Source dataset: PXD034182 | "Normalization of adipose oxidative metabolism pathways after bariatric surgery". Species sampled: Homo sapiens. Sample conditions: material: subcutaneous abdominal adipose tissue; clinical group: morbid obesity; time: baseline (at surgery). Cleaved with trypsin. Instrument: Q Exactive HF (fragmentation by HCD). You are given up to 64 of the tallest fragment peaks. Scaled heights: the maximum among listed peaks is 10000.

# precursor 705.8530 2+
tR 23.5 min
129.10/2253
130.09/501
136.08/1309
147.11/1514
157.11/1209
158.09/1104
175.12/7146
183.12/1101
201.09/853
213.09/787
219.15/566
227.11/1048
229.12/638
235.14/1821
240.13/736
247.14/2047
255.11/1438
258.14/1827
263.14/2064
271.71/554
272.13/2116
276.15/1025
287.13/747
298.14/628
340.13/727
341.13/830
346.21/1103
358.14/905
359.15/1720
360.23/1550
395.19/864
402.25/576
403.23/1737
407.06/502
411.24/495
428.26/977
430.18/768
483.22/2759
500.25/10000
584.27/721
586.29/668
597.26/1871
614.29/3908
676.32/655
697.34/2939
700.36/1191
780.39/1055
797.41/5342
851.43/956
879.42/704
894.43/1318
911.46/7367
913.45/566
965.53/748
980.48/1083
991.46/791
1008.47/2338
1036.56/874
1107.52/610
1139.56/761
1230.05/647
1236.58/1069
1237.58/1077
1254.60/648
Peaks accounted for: 175.12 [y1 +R], 403.23 [y3 +VE], 700.36 [y6 +PAE], 797.41 [y7 +P], 911.46 [y8 +N], 1139.56 [y10 +ID], 1254.60 [y11 +D], 272.13 [b2 +RD], 500.25 [b4 +ID], 614.29 [b5 +N], 879.42 [b8 +PPA], 1008.47 [b9 +E], 1236.58 [b11 +VE], 157.11 [y1-H2O], 158.09 [y1-NH3], 287.13 [y2-NH3], 586.29 [y5-NH3], 780.39 [y7-NH3], 894.43 [y8-NH3], 1237.58 [y11-NH3], 255.11 [b2-NH3], 483.22 [b4-NH3], 597.26 [b5-NH3], 991.46 [b9-NH3], 851.43 [a8], 980.48 [a9], 697.34 [precursor-NH3^2+], 201.09 [int AE], 229.12 [int DI], 298.14 [int PAE], 395.19 [int PPAE]
Interpretation: RDIDNPPAEVER
Probability correct: 99%
Other contenders: none
Monoisotopic mass: 1409.6899 Da
Error: +1.1 ppm
Intensity explained: 66%
Organism: Homo sapiens
Measured neutral mass: 1409.691 Da
Peptide ends: one end was not made by the enzyme
Order not shown by the fragments: I3-D4, P7-A8, V10-E11